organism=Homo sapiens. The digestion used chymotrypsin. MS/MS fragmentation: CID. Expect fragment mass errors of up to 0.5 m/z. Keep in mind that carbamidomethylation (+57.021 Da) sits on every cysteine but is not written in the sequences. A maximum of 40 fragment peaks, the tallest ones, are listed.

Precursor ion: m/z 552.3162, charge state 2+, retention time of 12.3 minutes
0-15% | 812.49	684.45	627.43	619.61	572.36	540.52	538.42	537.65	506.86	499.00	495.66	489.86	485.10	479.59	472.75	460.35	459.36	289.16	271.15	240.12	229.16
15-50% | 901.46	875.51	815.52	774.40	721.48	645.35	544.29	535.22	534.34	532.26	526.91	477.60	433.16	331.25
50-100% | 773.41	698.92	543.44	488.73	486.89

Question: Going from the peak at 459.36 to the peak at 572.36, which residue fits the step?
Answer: A residue mass of 113.08, that of leucine or isoleucine (L/I), matches the observed gap of 113.00.

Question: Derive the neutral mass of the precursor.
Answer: Taking the proton mass 1.00728 off the m/z and then multiplying by 2 gives 1102.618 Da.

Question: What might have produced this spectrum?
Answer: CKGSVIQKAL
Confidence: secure, 99%
Runners-up: -

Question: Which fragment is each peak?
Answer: 271.15 b2-H2O, 289.16 b2, 331.25 y3, 433.16 b4, 459.36 y4, 486.89 b9(2+), 532.26 b5, 543.44 precursor-H2O(2+), 572.36 y5, 627.43 b6-H2O, 645.35 b6, 773.41 b7, 774.40 b7 iso1, 815.52 y8, 901.46 b8

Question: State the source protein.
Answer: Alpha-2-HS-glycoprotein (AHSG, P12763, Bos taurus), residues 230 to 239.

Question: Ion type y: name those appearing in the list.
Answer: y3, y4, y5 and y8.